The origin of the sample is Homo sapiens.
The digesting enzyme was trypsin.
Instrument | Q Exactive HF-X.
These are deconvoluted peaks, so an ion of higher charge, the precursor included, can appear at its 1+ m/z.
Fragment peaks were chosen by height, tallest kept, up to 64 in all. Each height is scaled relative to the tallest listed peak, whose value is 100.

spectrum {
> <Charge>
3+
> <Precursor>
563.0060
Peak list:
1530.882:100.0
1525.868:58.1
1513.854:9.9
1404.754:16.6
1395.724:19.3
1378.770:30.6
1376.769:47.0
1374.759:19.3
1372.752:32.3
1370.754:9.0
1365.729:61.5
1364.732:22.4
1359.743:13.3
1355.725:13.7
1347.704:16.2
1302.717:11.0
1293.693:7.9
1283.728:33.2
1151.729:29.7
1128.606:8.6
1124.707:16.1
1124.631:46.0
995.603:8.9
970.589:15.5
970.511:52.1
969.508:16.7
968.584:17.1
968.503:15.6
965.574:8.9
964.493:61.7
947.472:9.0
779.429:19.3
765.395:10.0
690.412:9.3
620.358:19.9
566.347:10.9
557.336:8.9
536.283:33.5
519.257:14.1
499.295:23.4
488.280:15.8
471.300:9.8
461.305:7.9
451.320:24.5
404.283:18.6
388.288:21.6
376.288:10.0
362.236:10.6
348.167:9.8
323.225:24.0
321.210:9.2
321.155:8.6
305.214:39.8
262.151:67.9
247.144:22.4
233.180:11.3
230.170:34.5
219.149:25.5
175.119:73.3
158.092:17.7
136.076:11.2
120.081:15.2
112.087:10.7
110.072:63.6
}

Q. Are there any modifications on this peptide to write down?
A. Yes. Mods: a TMTpro tag on the N-terminus and a TMTpro tag on K5.

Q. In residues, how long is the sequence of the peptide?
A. It contains 9 residues.

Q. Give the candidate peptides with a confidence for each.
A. (+304.21)-VSEVK(+304.21)PTYR
Confidence in the match: 0.99
Close rivals: none

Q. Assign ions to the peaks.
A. 112.087 imm. R-17 | 136.076 imm. Y | 158.092 y1-17 | 175.119 y1 | 305.214 whole tag | 321.155 y2-17 | 376.288 a1 | 404.283 b1 | 519.257 y4-17 | 536.283 y4 | 557.336 precursor-17^3+ | 620.358 b3 | 968.584 y5 | 1151.729 b5 | 1283.728 y8

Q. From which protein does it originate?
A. Transcriptional activator protein Pur-alpha (PURA, Q00577), residues 246 to 254.

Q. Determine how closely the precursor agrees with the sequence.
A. theoretical_mz=563.0060; error=0.0 ppm.

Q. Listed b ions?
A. b1, b3 and b5.

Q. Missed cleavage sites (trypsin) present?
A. There are none.